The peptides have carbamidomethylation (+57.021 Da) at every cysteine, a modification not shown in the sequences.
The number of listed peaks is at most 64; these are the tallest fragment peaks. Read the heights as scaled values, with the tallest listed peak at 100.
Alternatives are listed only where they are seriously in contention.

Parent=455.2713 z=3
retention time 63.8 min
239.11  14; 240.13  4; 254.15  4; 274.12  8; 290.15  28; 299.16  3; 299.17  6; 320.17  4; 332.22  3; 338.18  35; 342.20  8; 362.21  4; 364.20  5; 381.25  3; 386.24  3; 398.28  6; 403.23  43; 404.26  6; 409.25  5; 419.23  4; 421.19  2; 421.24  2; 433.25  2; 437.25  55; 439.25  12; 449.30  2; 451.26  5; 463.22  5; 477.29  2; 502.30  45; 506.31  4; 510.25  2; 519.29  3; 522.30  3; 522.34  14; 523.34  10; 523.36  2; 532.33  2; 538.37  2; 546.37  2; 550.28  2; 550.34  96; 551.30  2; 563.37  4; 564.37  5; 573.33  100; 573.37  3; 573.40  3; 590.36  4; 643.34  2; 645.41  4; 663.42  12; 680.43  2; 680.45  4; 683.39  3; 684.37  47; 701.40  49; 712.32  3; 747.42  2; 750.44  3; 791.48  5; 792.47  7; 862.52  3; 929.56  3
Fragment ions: 290.15 is y2 +DR, 403.23 is y3 +L, 502.30 is y4 +V, 573.33 is y5 +A, 701.40 is y6 +Q, 239.11 is b2 +TH, 338.18 is b3 +V, 437.25 is b4 +V, 550.34 is b5 +I, 663.42 is b6 +I, 332.22 is b6²⁺, 791.48 is b7 +Q, 862.52 is b8 +A, 683.39 is y6-H2O, 684.37 is y6-NH3, 342.20 is y6-H2O²⁺, 320.17 is b3-H2O, 419.23 is b4-H2O, 532.33 is b5-H2O, 645.41 is b6-H2O, 522.34 is a5
Best hit: THVVIIQAVLDR
Probability correct: 0.99
PTMs: none; Mass error: -4.6 ppm; Intensity explained: 78%; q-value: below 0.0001

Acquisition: The origin of the sample is Flavobacterium johnsoniae. Conditions of this sample: medium: CYE medium. Digestion was done with trypsin. The measurements were made on timsTOF Pro.